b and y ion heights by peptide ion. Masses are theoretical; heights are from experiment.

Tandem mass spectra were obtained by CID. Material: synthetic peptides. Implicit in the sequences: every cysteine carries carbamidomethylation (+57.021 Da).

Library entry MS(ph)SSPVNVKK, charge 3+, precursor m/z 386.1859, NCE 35
147.113 8 y1+, 187.642 3 y3++
244.663 12 y4++, 275.208 11 y2+
294.197 2 y5++, 299.046 13 b2+
342.724 31 y6++, 374.276 35 y3+
429.756 45 y8++, 473.110 12 b4+
488.319 100 y4+, 505.722 4 b9++
513.255 77 y9++, 570.163 35 b5+
587.388 3 y5+, 669.231 3 b6+
684.440 7 y6+, 783.274 2 b7+
882.343 2 b8+

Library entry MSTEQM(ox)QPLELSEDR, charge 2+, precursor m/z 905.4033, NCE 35
290.146 4 y2+, 419.188 7 y3+
431.219 1 y7++, 449.170 2 b4+
506.221 38 y4+, 577.229 4 b5+
619.305 46 y5+, 681.322 6 y11++
724.264 7 b6+, 745.843 3 y12++
748.347 29 y6+, 796.367 17 y13++
839.883 7 y14++, 852.323 27 b7+
861.431 4 y7+, 949.375 1 b8+
958.484 100 y8+, 1062.459 11 b9+
1086.543 31 y9+, 1191.502 21 b10+
1233.578 23 y10+, 1304.586 23 b11+
1361.637 11 y11+, 1391.618 5 b12+
1490.679 2 y12+, 1520.661 4 b13+
1635.688 4 b14+

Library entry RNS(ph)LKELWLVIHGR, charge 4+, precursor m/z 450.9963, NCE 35
175.119 7 y1+, 185.103 28 y3++
219.578 1 b3++, 232.140 22 y2+
241.645 24 y4++, 271.151 16 b2+
291.180 31 y5++, 294.177 2 y7+++
307.823 1 b7+++, 331.871 2 y8+++
340.168 32 b5++, 347.722 14 y6++
369.199 79 y3+, 369.850 22 b8+++
374.885 4 y9+++, 404.689 5 b6++
407.544 8 b9+++, 417.584 23 y10+++
440.761 19 y7++, 455.278 1 y11+++
461.231 3 b7++, 478.262 7 b11+++
482.283 100 y4+, 497.303 17 y8++
510.945 6 y12+++, 523.948 14 b12+++
548.959 8 y13+++, 551.234 3 b4+
554.271 41 b8++, 561.825 48 y9++
581.352 42 y5+, 610.813 61 b9++
625.872 7 y10++, 660.347 57 b10++
679.329 5 b5+, 694.436 7 y6+
716.889 4 b11++, 808.371 1 b6+
921.455 3 b7+

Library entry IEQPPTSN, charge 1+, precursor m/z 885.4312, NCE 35
371.193 2 b3+, 418.193 4 y4+
515.246 100 y5+, 643.305 16 y6+
666.346 5 b6+, 753.378 30 b7+

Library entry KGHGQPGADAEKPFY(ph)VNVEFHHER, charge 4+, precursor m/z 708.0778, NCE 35
221.114 1 y3++, 245.130 3 b8+++
283.472 2 b9+++, 285.468 3 y6+++
289.643 5 y4++, 304.162 6 y2+
323.183 3 b3+, 331.672 1 b7++
356.505 1 y8+++, 363.178 10 y5++
367.191 1 b8++, 380.204 3 b4+
389.528 3 y9+++, 392.863 1 b12+++
424.704 4 b9++, 425.214 2 b13+++
427.699 6 y6++, 441.220 20 y3+
460.223 7 b10++, 470.538 3 y10+++
474.237 2 b14+++, 477.233 3 y7++
508.263 16 b5+, 524.744 9 b11++
534.255 6 y8++, 551.912 16 y12+++
555.247 6 b15+++, 578.279 19 y4+
583.789 5 y9++, 588.270 1 b16+++
588.791 19 b12++, 594.610 9 y13+++
605.315 5 b6+, 626.284 7 b17+++
637.318 11 b13++, 659.307 37 b18+++
661.303 28 y15+++, 662.337 54 b7+
699.646 34 y16+++, 710.852 1 b14++
723.325 2 y17+++, 725.348 19 y5+
733.374 6 b8+, 742.332 5 y18+++
751.344 3 b20+++, 774.683 23 y19+++
778.838 25 y11++, 797.030 6 b21+++
817.369 1 y20+++, 827.364 100 y12++
832.367 9 b15++, 836.376 12 y21+++
842.717 10 b22+++, 848.401 22 b9+
854.390 19 y6+, 881.901 11 b16++
885.731 13 b23+++, 891.412 2 y13++
901.070 12 y23+++, 919.438 7 b10+
938.923 19 b17++, 953.459 7 y7+
955.933 9 y14++, 988.457 5 b18++
991.451 4 y15++, 1048.481 21 b11+
1048.965 13 y16++, 1052.978 11 b19++
1067.502 6 y8+, 1112.994 5 y18++
1126.512 3 b20++, 1161.521 3 y19++
1166.570 2 y9+, 1176.576 5 b12+
1263.571 1 b22++

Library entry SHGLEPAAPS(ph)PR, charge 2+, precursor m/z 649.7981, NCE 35
225.098 30 b2+, 272.172 38 y2+
282.120 11 b3+, 346.672 2 b7++
395.204 13 b4+, 439.170 7 y3+
452.700 2 y8++, 509.242 3 y9++
514.216 4 b10++, 524.246 95 b5+
536.223 33 y4+, 537.753 4 y10++
606.282 13 y11++, 607.260 17 y5+
621.299 31 b6+, 678.297 14 y6+
692.336 9 b7+, 763.373 35 b8+
775.350 100 y7+, 860.426 2 b9+
904.392 5 y8+, 1017.477 4 y9+
1027.424 8 b10+, 1074.498 33 y10+
1124.477 2 b11+

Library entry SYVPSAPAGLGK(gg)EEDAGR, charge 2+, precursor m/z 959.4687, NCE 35
303.178 2 y3+, 547.247 1 y5+
605.293 4 b6+, 657.326 9 y12++
676.290 3 y6+, 692.844 5 y13++
736.360 1 y14++, 784.887 100 y15++
834.421 10 y16++, 918.428 2 y7+
975.449 6 y8+, 1088.533 1 y9+
1145.555 4 y10+, 1313.644 29 y12+
1384.682 2 y13+, 1471.714 1 y14+
1568.766 7 y15+, 1615.760 1 b15+

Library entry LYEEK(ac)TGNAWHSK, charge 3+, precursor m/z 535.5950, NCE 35
234.145 1 y2+, 277.155 11 b2+
353.176 2 b5++, 371.204 2 y3+
400.196 2 y7++, 406.197 2 b3+
450.720 2 y8++, 524.751 4 b9++
557.283 3 y4+, 600.294 10 y10++
628.320 1 y5+, 664.815 100 y11++
686.320 1 b11++, 705.345 2 b5+
742.363 1 y6+, 746.347 22 y12++
799.385 2 y7+, 900.432 2 y8+

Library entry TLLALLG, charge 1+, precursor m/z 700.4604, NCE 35
328.223 1 b3+, 373.245 1 y4+
399.260 6 b4+, 486.329 2 y5+
512.344 32 b5+, 625.428 100 b6+

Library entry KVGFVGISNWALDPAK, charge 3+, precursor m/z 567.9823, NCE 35
215.618 4 y4++, 218.150 2 y2+
228.171 6 b2+, 285.192 2 b3+
294.679 3 b6++, 307.679 1 y6++
315.203 16 y3+, 351.221 2 b7++
394.737 11 b8++, 400.719 12 y7++
430.230 48 y4+, 432.261 3 b4+
451.758 22 b9++, 457.740 5 y8++
501.256 19 y9++, 531.329 27 b5+
543.314 65 y5+, 544.798 43 b10++
557.798 12 y10++, 580.317 12 b11++
586.309 4 y11++, 588.350 5 b6+
614.351 44 y6+, 635.843 1 y12++
636.859 26 b12++, 694.372 32 b13++
701.434 5 b7+, 709.377 10 y13++
737.888 100 y14++, 742.898 7 b14++
778.417 11 b15++, 787.422 7 y15++
788.466 8 b8+, 800.430 23 y7+
902.509 9 b9+

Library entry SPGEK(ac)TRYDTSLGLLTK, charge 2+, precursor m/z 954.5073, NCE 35
361.245 16 y3+, 371.156 4 b4+
416.761 1 y8++, 474.329 8 y4+
481.241 1 b8++, 531.350 25 y5+
538.754 4 b9++, 541.262 4 b5+
555.806 3 y10++, 589.278 5 b10++
632.794 3 b11++, 642.309 3 b6+
644.434 12 y6+, 684.380 1 y12++
689.336 5 b12++, 717.847 26 b13++
731.466 13 y7+, 769.433 24 y13++
774.389 25 b14++, 798.410 21 b7+
830.931 27 b15++, 832.514 67 y8+
833.954 21 y14++, 862.465 68 y15++
881.455 27 b16++, 910.991 18 y16++
947.541 5 y9+, 961.474 4 b8+
1076.501 100 b9+, 1110.604 10 y10+
1177.548 23 b10+, 1264.580 17 b11+
1266.705 5 y11+, 1367.753 7 y12+
1377.664 42 b12+, 1434.686 20 b13+
1537.858 3 y13+, 1547.770 47 b14+
1660.854 49 b15+, 1723.922 2 y15+
1761.902 7 b16+

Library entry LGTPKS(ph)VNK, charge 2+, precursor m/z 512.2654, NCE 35
147.113 2 y1+, 171.113 9 b2+
261.156 12 y2+, 272.160 43 b3+
328.162 19 y5++, 332.657 2 b6++
360.224 34 y3+, 369.213 17 b4+
376.689 51 y6++, 382.191 2 b7++
427.213 68 y7++, 439.213 2 b8++
455.723 100 y8++, 497.308 15 b5+
527.223 12 y4+, 655.317 20 y5+
664.307 2 b6+, 752.370 100 y6+
763.375 6 b7+, 853.418 6 y7+
877.418 23 b8+, 910.439 3 y8+

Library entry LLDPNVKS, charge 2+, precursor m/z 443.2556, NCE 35
227.175 31 b2+, 234.145 3 y2+
330.172 2 y6++, 333.213 1 y3+
342.202 19 b3+, 386.714 3 y7++
390.734 4 b7++, 544.309 31 y5+
652.366 10 b6+, 659.336 100 y6+
772.420 5 y7+, 780.461 2 b7+

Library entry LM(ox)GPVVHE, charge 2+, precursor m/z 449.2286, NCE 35
261.127 15 b2+, 285.119 14 y2+
318.148 4 b3+, 319.169 1 y6++
375.702 17 b7++, 384.188 10 y3+
392.687 14 y7++, 415.201 2 b4+
514.269 3 b5+, 580.309 7 y5+
613.338 7 b6+, 637.330 100 y6+
784.366 5 y7+